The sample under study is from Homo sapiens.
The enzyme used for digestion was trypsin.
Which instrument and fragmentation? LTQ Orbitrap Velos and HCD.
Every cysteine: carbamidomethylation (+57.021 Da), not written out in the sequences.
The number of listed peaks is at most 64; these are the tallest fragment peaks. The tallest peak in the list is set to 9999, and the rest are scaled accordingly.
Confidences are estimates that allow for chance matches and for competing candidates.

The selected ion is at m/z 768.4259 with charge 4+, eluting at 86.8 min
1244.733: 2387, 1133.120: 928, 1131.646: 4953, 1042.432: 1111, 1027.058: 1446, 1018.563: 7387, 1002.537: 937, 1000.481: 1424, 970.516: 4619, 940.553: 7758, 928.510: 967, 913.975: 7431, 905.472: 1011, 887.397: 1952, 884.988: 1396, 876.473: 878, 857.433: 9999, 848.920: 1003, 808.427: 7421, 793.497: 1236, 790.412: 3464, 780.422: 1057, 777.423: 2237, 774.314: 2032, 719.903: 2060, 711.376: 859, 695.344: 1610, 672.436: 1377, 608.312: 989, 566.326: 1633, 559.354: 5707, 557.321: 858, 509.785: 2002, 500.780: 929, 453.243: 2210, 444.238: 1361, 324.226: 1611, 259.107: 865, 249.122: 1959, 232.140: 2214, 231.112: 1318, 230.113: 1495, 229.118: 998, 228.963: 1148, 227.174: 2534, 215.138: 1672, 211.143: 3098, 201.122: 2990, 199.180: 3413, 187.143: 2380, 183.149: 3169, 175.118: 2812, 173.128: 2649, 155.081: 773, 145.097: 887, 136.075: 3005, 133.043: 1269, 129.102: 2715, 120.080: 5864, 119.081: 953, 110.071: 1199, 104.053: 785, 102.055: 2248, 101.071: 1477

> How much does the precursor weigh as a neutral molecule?
3069.674 Da. Working: subtract the proton mass 1.00728 from the m/z, then multiply by 4.

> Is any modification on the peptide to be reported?
No, nothing to report.

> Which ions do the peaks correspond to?
Q immonium (101.071), H immonium (110.071), C(cam) immonium (133.043), internal PG (155.081), internal SL-CO (173.128), y1 (175.118), internal LP-CO (183.149), internal TI-CO (187.143), internal LL-CO (199.180), internal SL (201.122), internal LP (211.143), internal TI (215.138), internal LL (227.174), b2 (230.113), internal LPL (324.226), b8-H2O²⁺ (444.238), b8²⁺ (453.243), b9-H2O²⁺ (500.780), b9²⁺ (509.785), b10-H2O²⁺ (557.321), y5 (559.354), b10²⁺ (566.326), b5 (608.312), y6 (672.436), b6 (695.344), y13²⁺ (719.903), y14²⁺ (777.423), b7-H2O (790.412), b7 (808.427), y15-NH3²⁺ (848.920), y15²⁺ (857.433), b8 (905.472), y16²⁺ (913.975), y9 (940.553), y17²⁺ (970.516), b9 (1018.563), y18²⁺ (1027.058), b10 (1131.646), b11 (1244.733)

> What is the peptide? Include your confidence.
TQLQHSLPLLLICDNLRDPGNLGTILR (0.99)

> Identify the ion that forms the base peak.
You are looking at y15²⁺ at m/z 857.433, which corresponds to the last 15 residues (CDNLRDPGNLGTILR), charge 2+.

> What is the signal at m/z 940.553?
m/z 940.553 is assigned as y9, that is, the last 9 residues (PGNLGTILR), charge 1+.

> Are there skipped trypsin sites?
Yes: after R17 (1 in all).